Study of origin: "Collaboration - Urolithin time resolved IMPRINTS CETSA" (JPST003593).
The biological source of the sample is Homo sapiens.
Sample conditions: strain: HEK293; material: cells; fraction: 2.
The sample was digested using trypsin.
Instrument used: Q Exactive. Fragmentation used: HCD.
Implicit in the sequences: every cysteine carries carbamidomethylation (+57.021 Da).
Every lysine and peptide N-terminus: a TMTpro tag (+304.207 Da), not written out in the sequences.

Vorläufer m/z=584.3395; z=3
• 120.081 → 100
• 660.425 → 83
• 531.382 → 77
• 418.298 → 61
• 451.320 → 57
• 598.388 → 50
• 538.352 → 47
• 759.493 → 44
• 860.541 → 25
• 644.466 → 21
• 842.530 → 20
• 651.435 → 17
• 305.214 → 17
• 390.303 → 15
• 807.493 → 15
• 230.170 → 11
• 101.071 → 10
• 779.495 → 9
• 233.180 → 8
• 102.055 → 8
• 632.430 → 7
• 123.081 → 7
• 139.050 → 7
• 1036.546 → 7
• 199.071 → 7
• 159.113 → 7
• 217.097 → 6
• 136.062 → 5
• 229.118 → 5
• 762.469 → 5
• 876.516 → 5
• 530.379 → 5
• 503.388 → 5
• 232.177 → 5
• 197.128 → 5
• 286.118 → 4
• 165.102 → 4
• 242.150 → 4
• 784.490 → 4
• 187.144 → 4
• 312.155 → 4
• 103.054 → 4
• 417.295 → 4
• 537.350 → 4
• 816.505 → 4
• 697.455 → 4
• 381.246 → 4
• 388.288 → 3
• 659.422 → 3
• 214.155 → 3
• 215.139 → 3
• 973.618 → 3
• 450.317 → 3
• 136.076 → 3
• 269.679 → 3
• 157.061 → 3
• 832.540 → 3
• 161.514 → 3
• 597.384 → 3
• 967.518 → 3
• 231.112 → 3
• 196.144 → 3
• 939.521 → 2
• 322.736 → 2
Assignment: LLEFCSVFK [99%]
Modified residues: only the fixed ones
Monoisotopic mass: 1749.9985 Da
Share of listed intensity explained: 59%
Cleavages seen: 8 of 8
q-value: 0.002
Species: Homo sapiens
Order taken from the database: none
Fragment annotation: y1 at 451.320, y2 at 598.388, y3 at 697.455, y4 at 784.490, b1 at 418.298, b2 at 531.382, b3 at 660.425, b4 at 807.493, b5 at 967.518, b6-18 at 1036.546, a1 at 390.303, a2 at 503.388, a3 at 632.430, a4 at 779.495, immonium E at 102.055, immonium F at 120.081, intact tag at 305.214